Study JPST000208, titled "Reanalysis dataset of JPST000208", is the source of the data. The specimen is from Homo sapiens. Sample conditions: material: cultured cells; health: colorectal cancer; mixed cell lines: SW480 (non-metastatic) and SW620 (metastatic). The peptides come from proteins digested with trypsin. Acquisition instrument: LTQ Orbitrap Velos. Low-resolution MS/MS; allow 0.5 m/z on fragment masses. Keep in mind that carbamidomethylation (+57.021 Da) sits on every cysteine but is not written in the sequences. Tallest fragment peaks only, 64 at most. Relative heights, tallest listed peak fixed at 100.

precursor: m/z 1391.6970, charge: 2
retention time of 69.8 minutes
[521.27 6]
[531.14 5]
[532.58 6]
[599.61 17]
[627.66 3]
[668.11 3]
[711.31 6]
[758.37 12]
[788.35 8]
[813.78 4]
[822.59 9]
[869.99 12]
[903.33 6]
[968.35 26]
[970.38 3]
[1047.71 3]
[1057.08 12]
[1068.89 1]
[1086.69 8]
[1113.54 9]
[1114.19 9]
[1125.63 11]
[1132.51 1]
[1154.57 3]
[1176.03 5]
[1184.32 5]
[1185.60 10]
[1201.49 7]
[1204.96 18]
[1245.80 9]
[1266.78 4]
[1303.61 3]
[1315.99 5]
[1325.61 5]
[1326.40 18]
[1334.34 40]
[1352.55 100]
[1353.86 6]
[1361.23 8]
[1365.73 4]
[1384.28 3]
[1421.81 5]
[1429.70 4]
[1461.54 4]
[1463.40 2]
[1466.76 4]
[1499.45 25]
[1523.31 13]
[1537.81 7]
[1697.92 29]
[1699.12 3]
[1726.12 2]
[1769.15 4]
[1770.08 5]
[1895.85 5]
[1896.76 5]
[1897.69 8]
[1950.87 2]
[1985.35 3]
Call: DCVGPEVEKACANPAAGSVILLENLR (0.99)
Molecular formula: C117H196N34O40S2
Calculated mass: 2781.3789 Da
Precursor error: +0.2 ppm
Share of listed intensity explained: 41%
Bond coverage: 9 of 25
Protein's organism: Homo sapiens
Measured neutral mass: 2781.379 Da
Residues whose order the peaks leave open: C2-V3, P5-A10, P14-A16, G17-L22, E23-R26
What each peak is:
y4	531.14
y10	1113.54
y13 +PAA	1352.55
y14 +N	1466.76
y15 +A	1537.81
y16 +C	1697.92
y22^2	1176.03
y23^2 +G	1204.96
y25^2 +CV	1334.34
b19-NH3	1895.85
y16+i	1699.12
b19-NH3+i	1896.76